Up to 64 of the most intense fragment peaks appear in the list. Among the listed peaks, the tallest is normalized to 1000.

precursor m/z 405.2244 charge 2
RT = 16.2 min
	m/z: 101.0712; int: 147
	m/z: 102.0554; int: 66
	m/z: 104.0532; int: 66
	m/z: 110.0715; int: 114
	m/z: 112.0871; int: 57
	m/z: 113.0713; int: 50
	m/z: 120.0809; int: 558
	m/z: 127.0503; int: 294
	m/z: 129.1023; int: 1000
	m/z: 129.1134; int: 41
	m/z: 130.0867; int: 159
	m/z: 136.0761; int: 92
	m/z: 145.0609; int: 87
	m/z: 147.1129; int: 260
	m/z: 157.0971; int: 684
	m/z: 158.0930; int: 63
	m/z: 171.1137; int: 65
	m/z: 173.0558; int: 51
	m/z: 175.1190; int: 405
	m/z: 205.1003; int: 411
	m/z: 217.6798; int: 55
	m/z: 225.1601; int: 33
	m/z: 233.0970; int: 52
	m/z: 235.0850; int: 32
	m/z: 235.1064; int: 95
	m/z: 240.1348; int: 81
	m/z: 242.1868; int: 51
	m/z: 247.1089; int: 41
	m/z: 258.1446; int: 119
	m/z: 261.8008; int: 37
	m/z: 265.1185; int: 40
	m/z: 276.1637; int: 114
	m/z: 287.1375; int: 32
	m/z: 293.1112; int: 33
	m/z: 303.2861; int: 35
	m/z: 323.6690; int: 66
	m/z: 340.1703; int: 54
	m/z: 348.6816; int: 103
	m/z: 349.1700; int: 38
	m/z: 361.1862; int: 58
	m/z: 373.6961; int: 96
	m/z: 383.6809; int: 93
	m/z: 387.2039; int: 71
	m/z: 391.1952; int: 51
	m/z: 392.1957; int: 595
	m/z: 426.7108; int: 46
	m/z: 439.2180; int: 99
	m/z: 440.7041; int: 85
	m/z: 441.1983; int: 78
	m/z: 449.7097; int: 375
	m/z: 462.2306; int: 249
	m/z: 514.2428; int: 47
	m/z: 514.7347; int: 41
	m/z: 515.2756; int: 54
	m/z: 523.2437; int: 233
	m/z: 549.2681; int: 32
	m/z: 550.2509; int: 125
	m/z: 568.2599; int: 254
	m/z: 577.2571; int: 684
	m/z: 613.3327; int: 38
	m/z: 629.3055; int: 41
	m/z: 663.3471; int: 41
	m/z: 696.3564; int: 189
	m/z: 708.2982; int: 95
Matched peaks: 102.0554 is imm(E), 129.1023 is a2, 130.0867 is y1-NH3, 136.0761 is imm(Y), 147.1129 is y1, 157.0971 is b2, 240.1348 is b3-H2O, 242.1868 is y2-H2O, 258.1446 is b3, 550.2509 is b5
Proposed peptide: GVTYEIK
Match confidence: 40%
Could also be: anything else [60%]
Neutral mass: 808.434 Da
Probably co-isolated: TMDASER, charge 2, m/z 405.18; its peaks: 175.1190 is y1, 233.0970 is b2, 391.1952 is y3, 462.2306 is y4, 577.2571 is y5, 708.2982 is y6

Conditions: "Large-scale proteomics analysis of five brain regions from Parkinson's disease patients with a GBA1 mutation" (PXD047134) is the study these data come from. Sample origin: Homo sapiens. Sample details: material: brain tissue; clinical group: idiopathic Parkinson's disease. Proteins were subjected to digestion with trypsin. Recorded with HCD fragmentation (instrument: Q Exactive HF).